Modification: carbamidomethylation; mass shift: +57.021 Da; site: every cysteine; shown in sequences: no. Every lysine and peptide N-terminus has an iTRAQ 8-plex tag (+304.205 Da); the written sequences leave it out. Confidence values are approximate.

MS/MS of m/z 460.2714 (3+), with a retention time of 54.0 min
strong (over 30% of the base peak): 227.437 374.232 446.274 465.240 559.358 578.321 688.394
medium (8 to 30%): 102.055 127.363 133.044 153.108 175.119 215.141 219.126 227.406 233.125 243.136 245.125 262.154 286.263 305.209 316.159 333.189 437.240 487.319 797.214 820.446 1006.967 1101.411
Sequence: CLIEILASR (very high)
Modifications: only the fixed ones | Theoretical neutral mass: 1377.7957 Da | Share of listed intensity explained: 65% | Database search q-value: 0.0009 | Measured neutral mass: 1377.792 Da | Residues whose order the peaks leave open: none
Peak labels: Imm-E (102.055), Imm-C(cam) (133.044), y1 (175.119), IE-CO internal (215.141), IE internal (243.136), y2-NH3 (245.125), y2 (262.154), y3-NH3 (316.159), y3 (333.189), a1 (437.240), y4 (446.274), b1 (465.240), y5 (559.358), b2 (578.321), y6 (688.394), b4 (820.446)

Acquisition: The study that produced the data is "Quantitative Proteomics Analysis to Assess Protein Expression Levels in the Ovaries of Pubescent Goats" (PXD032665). This one is from Capra hircus. Sample conditions: strain: Anhui white goat; material: ovary; itraq mix: prepubertal and pubertal ovaries. The proteins were cleaved with trypsin. Instrument used: Q Exactive HF.